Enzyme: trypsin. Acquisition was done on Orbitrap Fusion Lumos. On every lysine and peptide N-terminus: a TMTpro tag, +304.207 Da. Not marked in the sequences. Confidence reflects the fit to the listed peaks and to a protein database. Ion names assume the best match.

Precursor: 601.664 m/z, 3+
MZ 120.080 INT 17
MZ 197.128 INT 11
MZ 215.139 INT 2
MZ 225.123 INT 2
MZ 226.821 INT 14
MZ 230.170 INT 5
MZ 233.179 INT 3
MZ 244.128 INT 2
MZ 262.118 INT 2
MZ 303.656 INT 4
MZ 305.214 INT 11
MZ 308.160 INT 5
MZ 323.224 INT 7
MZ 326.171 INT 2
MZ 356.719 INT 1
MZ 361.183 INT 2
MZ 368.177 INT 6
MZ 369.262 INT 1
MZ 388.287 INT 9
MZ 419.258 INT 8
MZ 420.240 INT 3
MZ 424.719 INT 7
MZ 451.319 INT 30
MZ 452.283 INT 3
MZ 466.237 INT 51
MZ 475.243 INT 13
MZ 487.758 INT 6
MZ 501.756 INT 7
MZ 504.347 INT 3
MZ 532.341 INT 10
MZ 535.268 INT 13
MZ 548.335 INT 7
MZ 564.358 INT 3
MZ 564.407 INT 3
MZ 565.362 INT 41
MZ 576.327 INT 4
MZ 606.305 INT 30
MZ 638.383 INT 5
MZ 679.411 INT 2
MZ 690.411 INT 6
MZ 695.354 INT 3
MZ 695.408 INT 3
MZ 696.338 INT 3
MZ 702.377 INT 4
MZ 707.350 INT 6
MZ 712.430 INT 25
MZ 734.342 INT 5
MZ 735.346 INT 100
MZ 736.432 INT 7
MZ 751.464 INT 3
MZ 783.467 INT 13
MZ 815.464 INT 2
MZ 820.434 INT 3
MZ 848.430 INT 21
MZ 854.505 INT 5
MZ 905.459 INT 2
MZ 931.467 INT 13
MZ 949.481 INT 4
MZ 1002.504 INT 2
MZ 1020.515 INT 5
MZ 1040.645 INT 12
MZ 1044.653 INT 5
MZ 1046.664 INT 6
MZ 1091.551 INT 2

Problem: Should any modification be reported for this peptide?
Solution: No reportable modification.

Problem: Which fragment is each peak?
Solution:
ion	m/z
Imm-F	120.08
int LT-18	197.13
int LT	215.14
int TAA	244.13
int FN	262.12
tag ion	305.21
y3(2+)	356.72
b1	420.24
y1	451.32
b2	535.27
y2-17	548.34
y2	565.36
b3	606.31
y3-17	695.41
a4	707.35
y3	712.43
b4	735.35
y4	783.47
a5	820.43
b5	848.43
y5	854.51
b6-18	931.47
b6	949.48
b7-18	1002.50
b7	1020.52
b8	1091.55

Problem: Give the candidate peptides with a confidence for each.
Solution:
1. DDAELTAAFNK 99%

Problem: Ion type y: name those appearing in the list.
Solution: y1, y2, y3, y4 and y5.

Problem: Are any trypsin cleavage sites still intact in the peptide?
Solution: Count: 0.

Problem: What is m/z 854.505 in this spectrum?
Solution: m/z: 854.505 | Ion: y5 | Description: the last 5 residues (AAFNK), charge 1+

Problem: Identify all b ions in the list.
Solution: b1, b2, b3, b4, b5, b6, b7 and b8.